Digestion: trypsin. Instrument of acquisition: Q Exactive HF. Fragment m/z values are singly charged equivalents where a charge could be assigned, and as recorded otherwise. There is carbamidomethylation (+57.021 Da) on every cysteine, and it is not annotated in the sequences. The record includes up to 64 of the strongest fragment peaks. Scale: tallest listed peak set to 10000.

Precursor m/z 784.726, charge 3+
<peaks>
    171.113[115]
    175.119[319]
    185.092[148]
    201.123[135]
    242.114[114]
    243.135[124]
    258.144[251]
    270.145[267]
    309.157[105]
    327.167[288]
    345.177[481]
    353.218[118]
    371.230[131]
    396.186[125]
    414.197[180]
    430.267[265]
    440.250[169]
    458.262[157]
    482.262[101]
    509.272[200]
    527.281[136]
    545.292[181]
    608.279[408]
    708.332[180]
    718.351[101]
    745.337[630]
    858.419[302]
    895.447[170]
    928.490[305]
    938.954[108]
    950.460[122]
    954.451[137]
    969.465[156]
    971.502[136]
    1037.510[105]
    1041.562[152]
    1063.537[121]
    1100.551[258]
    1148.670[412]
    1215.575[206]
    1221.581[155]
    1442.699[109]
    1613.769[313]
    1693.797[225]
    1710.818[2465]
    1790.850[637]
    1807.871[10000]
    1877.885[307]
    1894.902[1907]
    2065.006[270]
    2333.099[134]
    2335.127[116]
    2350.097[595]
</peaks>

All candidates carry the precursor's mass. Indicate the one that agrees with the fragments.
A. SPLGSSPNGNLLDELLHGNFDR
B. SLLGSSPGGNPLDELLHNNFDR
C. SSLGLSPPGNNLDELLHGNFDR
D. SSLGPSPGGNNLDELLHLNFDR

Chosen: C (SSLGLSPPGNNLDELLHGNFDR). b and y ions matched in the spectrum: 8 for A, 8 for B, 16 for C and 3 for D.

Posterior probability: 0.99
Fragment assignments:
m/z 171.11: int(LG)
m/z 175.12: y1
m/z 185.09: int(SP)
m/z 201.12: int(SL)
m/z 243.14: int(EL)
m/z 258.14: int(SLG)
m/z 270.15: b3-H2O
m/z 327.17: b4-H2O
m/z 345.18: b4
m/z 371.23: int(SLGL)
m/z 430.27: a5
m/z 440.25: b5-H2O
m/z 458.26: b5
m/z 527.28: b6-H2O
m/z 545.29: b6
m/z 608.28: y5
m/z 745.34: y6
m/z 858.42: y7
m/z 938.95: y17-H2O++
m/z 971.50: y8
m/z 1100.55: y9
m/z 1215.58: y10
m/z 1442.70: y12
m/z 1613.77: y14
m/z 1693.80: y15-NH3
m/z 1710.82: y15
m/z 1790.85: y16-NH3
m/z 1807.87: y16
m/z 1877.89: y17-NH3
m/z 1894.90: y17
m/z 2065.01: y19